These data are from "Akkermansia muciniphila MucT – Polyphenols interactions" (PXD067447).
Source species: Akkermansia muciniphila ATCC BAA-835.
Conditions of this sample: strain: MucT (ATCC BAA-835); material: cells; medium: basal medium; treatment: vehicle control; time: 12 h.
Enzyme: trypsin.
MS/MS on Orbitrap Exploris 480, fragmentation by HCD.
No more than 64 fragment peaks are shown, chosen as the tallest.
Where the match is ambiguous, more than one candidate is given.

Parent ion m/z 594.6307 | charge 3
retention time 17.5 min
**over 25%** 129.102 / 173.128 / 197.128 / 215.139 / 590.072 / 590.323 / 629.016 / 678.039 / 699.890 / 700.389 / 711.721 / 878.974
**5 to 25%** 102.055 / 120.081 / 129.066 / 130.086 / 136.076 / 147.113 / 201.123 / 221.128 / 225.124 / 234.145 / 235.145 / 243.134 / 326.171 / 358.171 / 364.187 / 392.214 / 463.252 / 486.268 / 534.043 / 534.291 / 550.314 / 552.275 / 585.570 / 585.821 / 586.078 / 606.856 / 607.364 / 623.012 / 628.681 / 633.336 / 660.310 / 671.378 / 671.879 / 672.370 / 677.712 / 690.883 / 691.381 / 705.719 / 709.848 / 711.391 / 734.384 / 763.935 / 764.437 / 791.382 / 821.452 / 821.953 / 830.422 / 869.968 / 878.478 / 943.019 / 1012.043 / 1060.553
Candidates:
1. SLYVTDSDNGQGLEKR: 90%
Calculated monoisotopic mass: 1780.8592 Da
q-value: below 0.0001
Protein's organism: Akkermansia muciniphila
Order not shown by the fragments: S1-L2, T5-D6, S7-R16
Labelled peaks:
173.128	a2+
660.310	y12++
136.076	immonium Y
791.382	y14++
709.848	y13++
102.055	immonium E
201.123	b2+
463.252	b4+
552.275	y10++
364.187	b3+